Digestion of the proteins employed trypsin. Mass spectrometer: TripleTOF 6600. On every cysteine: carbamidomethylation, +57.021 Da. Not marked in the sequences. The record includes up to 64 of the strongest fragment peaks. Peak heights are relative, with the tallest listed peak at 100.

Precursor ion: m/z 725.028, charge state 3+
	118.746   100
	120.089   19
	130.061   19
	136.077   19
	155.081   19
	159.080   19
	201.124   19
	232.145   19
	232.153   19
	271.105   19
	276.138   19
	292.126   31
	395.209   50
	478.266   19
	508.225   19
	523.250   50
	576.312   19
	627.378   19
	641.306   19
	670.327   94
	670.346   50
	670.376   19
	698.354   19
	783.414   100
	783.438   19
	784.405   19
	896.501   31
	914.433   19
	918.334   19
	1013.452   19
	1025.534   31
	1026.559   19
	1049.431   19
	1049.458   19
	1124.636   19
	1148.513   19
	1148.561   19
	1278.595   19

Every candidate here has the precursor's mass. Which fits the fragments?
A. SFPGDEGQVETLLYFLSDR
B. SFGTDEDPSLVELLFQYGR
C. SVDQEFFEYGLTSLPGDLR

B, peptide SFGTDEDPSLVELLFQYGR. Counting the matched b and y ions gives 1 for A, 11 for B and 1 for C.

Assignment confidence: 0.90
Peak annotations: y2 232.15, y3 395.21, y4 523.25, y5 670.33, y6 783.41, y7 896.50, y8 1025.53, y9 1124.64, b3 292.13, b10 1049.43, b11 1148.51, b9-H2O 918.33, int GT 159.08, int SL 201.12, int FQ 276.14, immonium Y 136.08, y6 M+1 784.41